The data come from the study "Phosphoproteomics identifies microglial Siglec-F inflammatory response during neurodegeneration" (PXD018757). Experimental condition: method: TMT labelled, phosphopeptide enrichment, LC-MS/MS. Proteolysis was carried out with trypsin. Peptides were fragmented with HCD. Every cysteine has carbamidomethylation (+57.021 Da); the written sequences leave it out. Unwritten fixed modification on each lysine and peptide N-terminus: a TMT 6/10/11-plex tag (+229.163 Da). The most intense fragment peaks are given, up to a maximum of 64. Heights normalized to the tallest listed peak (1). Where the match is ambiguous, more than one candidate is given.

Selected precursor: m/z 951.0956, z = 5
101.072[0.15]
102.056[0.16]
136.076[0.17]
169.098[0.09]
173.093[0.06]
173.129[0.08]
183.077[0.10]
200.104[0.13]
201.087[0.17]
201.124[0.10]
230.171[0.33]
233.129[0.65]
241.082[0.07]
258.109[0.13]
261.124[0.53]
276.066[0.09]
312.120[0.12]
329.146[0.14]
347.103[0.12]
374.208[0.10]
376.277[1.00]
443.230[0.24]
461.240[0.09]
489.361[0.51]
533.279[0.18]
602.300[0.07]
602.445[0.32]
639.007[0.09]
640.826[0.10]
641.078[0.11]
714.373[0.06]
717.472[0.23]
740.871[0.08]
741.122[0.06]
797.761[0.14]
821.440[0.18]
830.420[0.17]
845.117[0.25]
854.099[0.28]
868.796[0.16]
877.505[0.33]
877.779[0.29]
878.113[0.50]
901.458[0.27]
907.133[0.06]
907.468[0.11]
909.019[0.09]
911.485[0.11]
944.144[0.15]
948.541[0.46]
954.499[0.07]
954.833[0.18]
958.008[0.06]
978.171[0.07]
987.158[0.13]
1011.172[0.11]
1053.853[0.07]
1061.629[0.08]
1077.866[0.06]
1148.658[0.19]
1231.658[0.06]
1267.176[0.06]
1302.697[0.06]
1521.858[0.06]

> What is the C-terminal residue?
It is lysine (K).

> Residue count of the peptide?
Length: 34 residues.

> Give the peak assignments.
376.277 = y1, 489.361 = y2, 602.445 = y3, 717.472 = y4, 877.505 = y5, 948.541 = y6, 1061.629 = y7, 1148.658 = y8, 1521.858 = y11, 533.279 = b3, 958.008 = b10^2+, 639.007 = b10^3+, 714.373 = b12^3+, 830.420 = b15^3+, 854.099 = b16^3+, 877.779 = b17^3+, 901.458 = b18^3+, 944.144 = b19^3+, 987.158 = b20^3+, 1053.853 = b22^3+, 602.300 = b4-98, 909.019 = b10-98^2+, 1231.658 = b16-98^2+, 1267.176 = b17-98^2+, 1302.697 = b18-98^2+, 169.098 = internal AP, 173.093 = internal EA-28, 173.129 = internal IS-28, 183.077 = internal EA-18, 200.104 = internal AQ, 201.087 = internal EA, 201.124 = internal IS, 233.129 = internal PY-28, 258.109 = internal QE, 261.124 = internal PY, 276.066 = internal CD, 329.146 = internal AQE, 347.103 = internal ACD, 374.208 = internal PYI, 461.240 = internal PYIS, 101.072 = immonium Q, 102.056 = immonium E, 136.076 = immonium Y, 230.171 = whole tag, 878.113 = b17^3+ 13C

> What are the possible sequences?
1. TSDS[Phospho]KEEIKEPESFNAAAQEAEAPYISIACDLIK (confidence 90%)

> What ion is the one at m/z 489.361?
The peak at m/z 489.361 comes from y2, that is, the last 2 residues (IK), charge 1+.

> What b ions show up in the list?
b3, b10, b12, b15, b16, b17, b18, b19, b20 and b22.

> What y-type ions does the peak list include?
y1, y2, y3, y4, y5, y6, y7, y8 and y11.

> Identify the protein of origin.
Reticulon-4 (Rtn4, Q99P72), residues 648 to 681.